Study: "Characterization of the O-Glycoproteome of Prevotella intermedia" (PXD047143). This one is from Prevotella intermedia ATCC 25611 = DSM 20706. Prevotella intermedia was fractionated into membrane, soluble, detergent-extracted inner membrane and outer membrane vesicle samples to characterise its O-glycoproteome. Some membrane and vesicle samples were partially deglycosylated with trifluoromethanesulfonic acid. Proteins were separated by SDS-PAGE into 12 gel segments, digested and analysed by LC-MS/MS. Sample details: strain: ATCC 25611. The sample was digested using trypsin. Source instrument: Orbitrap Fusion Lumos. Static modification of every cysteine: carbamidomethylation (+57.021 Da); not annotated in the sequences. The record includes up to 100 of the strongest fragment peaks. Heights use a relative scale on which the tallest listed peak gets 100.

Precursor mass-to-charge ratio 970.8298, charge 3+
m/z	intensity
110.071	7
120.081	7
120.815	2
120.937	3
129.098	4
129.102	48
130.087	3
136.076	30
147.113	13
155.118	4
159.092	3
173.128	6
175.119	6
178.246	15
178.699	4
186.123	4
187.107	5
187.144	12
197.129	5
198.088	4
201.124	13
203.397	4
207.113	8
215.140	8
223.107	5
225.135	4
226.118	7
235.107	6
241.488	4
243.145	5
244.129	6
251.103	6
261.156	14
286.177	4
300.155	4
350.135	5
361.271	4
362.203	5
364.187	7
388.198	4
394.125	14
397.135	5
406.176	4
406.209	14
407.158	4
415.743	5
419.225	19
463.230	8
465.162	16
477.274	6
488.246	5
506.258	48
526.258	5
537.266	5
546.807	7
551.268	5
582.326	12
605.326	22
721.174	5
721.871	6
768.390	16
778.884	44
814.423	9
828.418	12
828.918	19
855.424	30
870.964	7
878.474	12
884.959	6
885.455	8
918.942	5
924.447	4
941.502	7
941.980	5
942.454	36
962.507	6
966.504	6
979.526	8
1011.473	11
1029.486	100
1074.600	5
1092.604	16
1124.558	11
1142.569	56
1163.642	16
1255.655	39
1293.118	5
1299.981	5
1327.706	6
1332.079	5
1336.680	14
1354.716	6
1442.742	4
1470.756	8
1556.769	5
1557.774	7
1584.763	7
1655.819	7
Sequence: GGKYGSTKVTLAYDDVLLSSSYVSGTNK
Estimated confidence: 99%
Matched intensity: 80%
Measured neutral mass: 2909.468 Da
Marked peaks: 129.10 y1-H2O, 130.09 y1-NH3, 136.08 imm(Y), 147.11 y1, 173.13 int VT-CO, 186.12 int GK, 187.11 int VS, 187.14 int TL-CO, 197.13 int TL-H2O, 201.12 int VT, 207.11 int AY-CO, 215.14 int TL, 223.11 int SY-CO, 225.14 b3-H2O, 226.12 b3-NH3, 235.11 int AY, 243.15 b3, 244.13 y2-NH3, 251.10 int SY, 261.16 y2, 286.18 int TLA, 350.14 int AYD, 362.20 y3, 388.20 b4-H2O, 394.13 int YDD, 406.21 b4, 419.23 y4, 463.23 b5, 465.16 int AYDD, 488.25 y5-H2O, 506.26 y5, 546.81 b11²⁺, 582.33 b12²⁺, 605.33 y6, 768.39 y7, 778.88 b15²⁺, 828.42 b16²⁺, 828.92 b16²⁺ iso1, 855.42 y8, 878.47 b9, 884.96 b17²⁺, 885.46 b17²⁺ iso1, 924.45 y9-H2O, 941.50 b18²⁺, 942.45 y9, 979.53 b10, 1011.47 y10-H2O, 1029.49 y10, 1074.60 b11-H2O, 1092.60 b11, 1124.56 y11-H2O, 1142.57 y11, 1163.64 b12, 1255.66 y12, 1354.72 y13, 1556.77 b15, 1557.77 b15 iso1, 1584.76 y15, 1655.82 b16